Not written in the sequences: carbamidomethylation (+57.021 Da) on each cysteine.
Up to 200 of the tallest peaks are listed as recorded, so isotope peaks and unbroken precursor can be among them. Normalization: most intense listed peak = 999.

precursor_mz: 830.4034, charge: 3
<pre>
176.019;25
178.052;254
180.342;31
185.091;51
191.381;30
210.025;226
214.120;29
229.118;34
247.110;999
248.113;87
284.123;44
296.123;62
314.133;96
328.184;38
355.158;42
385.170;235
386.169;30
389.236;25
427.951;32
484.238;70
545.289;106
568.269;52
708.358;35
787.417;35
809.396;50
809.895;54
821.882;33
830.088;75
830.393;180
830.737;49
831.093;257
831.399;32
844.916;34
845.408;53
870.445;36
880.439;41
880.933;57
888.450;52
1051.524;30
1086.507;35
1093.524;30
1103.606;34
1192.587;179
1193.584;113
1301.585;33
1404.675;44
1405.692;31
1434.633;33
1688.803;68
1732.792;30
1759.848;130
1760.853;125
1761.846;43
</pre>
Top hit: AVEIHHGWYVPDAAAAAPSEAVPM [90%]
Mods: none
Matched intensity: 59%
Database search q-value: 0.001
Observed mass: 2488.188 Da
Specificity: one end was not made by the enzyme
What each peak is: 247.110 -> y2 | 1093.524 -> b9 | 1192.587 -> b10 | 1404.675 -> b12 | 809.396 -> b15²⁺ | 1688.803 -> b16 | 844.916 -> b16²⁺ | 1759.848 -> b17 | 880.439 -> b17²⁺ | 1086.507 -> y21-H2O²⁺ | 185.091 -> int. PS | 214.120 -> int. AAA | 229.118 -> int. VE | 284.123 -> int. PDA | 296.123 -> int. PSE-H2O | 314.133 -> int. PSE | 385.170 -> int. APSE | 484.238 -> int. PSEAV | 248.113 -> y2+i | 809.895 -> b15²⁺+i | 880.933 -> b17²⁺+i | 1193.584 -> b10+i | 1760.853 -> b17+i | 1761.846 -> b17+2i

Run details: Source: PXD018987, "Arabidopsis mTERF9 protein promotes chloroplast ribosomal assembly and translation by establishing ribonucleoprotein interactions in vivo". The sample is from Arabidopsis thaliana. Digestion: trypsin. Acquisition instrument: Q Exactive.